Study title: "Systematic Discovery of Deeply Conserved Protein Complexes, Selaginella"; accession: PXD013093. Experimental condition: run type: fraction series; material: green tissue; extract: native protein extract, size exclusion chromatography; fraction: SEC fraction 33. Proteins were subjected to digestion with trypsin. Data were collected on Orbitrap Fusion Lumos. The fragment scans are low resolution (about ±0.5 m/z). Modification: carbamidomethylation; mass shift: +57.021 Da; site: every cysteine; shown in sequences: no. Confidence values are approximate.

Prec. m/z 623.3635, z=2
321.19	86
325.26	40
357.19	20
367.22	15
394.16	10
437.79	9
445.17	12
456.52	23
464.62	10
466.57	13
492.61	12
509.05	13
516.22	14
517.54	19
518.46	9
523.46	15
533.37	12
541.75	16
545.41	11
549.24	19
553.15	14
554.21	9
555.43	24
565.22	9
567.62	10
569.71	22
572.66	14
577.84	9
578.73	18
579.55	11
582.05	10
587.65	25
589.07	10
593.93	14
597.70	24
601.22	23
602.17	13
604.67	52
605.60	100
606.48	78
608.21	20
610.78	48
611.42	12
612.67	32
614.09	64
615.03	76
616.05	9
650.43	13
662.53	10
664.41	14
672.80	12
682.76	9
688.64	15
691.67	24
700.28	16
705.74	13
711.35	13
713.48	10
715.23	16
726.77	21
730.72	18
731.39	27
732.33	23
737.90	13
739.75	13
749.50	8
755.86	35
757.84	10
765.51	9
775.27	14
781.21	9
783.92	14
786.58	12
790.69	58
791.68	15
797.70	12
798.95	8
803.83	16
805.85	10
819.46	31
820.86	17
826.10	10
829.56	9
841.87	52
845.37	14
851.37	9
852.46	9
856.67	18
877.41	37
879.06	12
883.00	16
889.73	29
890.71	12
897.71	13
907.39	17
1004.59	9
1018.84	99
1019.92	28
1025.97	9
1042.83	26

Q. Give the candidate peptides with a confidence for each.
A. VQEVVLNIFGK (98%)

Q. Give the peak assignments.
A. {"y9": 1018.84, "prec-H2O++": 614.09, "y7": 790.69, "y8": 889.73, "y9 isotope": 1019.92, "b9": 1042.83, "y6": 691.67, "b5": 555.43, "b4": 456.52, "y7 isotope": 791.68, "y8 isotope": 890.71}

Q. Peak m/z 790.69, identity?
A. m/z 790.69 = y7; the last 7 residues (VLNIFGK), charge 1+.

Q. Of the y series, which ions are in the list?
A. y6, y7, y8 and y9.

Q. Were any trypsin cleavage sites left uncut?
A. Zero.

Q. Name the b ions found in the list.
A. b4, b5 and b9.